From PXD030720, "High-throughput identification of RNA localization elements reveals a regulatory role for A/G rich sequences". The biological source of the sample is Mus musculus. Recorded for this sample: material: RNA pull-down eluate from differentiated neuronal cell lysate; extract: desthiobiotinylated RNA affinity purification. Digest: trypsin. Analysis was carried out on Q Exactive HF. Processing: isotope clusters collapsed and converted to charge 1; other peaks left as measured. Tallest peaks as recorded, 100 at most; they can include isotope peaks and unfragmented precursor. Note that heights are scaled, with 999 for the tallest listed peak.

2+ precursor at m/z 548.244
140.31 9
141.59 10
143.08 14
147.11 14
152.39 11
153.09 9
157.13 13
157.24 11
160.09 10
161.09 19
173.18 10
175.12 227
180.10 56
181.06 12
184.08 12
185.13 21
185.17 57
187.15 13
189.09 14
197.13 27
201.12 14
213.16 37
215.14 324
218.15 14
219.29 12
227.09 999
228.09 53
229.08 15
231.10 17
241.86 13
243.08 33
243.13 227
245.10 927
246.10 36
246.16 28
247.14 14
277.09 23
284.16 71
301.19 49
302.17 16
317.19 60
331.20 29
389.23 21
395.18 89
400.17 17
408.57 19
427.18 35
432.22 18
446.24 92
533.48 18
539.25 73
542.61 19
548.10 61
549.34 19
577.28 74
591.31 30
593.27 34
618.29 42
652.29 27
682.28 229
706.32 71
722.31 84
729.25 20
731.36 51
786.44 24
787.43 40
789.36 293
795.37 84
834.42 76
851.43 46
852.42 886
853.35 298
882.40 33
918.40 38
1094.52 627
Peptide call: LEM[Oxidation]EMEAAR
Estimated confidence: favoured
Competing matches: LEMEM[Oxidation]EAAR - outside chance
Protein match: Non-POU domain-containing octamer-binding protein (Nono, Q99K48); Position in protein: 298-306; Organism: Mus musculus; Precursor neutral mass: 1094.473 Da
Peak labels (first sequence): 175.12 [y1] | 215.14 [a2] | 243.13 [b2] | 246.16 [y2] | 317.19 [y3] | 395.18 [y7-CH4SO++] | 427.18 [y7++] | 446.24 [y4] | 577.28 [y5] | 706.32 [y6] | 789.36 [y7-CH4SO] | 853.35 [y7] | 918.40 [y8-CH4SO]